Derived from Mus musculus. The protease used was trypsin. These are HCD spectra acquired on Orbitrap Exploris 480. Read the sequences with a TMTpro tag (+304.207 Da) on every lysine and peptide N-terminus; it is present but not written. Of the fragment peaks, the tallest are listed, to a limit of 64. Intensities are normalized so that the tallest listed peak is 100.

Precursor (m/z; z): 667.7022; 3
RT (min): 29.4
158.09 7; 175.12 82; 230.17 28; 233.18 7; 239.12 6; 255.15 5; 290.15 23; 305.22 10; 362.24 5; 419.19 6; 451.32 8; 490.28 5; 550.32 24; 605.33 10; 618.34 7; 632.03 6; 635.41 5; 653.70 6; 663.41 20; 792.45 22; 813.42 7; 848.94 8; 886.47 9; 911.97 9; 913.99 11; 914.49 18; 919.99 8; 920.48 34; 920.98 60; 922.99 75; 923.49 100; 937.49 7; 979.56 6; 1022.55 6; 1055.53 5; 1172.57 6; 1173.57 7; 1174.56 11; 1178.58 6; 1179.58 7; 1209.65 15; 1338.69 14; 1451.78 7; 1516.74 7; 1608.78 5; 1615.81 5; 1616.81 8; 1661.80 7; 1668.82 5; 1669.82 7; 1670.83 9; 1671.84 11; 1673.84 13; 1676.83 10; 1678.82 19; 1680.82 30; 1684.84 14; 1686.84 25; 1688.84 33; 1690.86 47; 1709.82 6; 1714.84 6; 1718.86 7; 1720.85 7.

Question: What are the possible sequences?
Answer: GSTIETEQKEDR 99%

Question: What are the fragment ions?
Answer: y1-NH3 (158.09), y1 (175.12), y2 (290.15), tag ion (305.22), b1 (362.24), y3 (419.19), y5^2 (490.28), b3 (550.32), y7^2 (605.33), a4 (635.41), b4 (663.41), b5 (792.45), b11^2 (913.99), b11^2 iso1 (914.49), y5 (979.56), b7 (1022.55), y7 (1209.65), y8 (1338.69), y9 (1451.78)